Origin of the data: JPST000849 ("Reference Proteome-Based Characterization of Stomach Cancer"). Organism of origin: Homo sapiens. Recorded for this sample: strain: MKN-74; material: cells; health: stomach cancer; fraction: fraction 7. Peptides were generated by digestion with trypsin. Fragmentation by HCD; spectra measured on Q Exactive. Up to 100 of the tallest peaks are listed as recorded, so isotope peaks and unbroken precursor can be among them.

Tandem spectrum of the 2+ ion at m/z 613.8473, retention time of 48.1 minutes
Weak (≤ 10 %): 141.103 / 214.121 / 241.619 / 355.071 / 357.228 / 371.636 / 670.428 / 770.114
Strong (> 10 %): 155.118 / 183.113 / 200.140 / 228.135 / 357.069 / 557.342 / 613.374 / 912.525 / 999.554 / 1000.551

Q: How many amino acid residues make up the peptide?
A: 11 residues.

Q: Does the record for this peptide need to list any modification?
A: Yes, list a heavy SILAC label on K11.

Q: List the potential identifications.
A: NISNQLSITTK(+8) 99%

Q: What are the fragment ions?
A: 357.228 is y3, 557.342 is y5, 670.428 is y6, 912.525 is y8, 999.554 is y9, 228.135 is b2, 200.140 is a2, 1000.551 is y9 13C

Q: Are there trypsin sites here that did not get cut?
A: Missed sites: 0.

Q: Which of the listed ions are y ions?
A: y3, y5, y6, y8 and y9.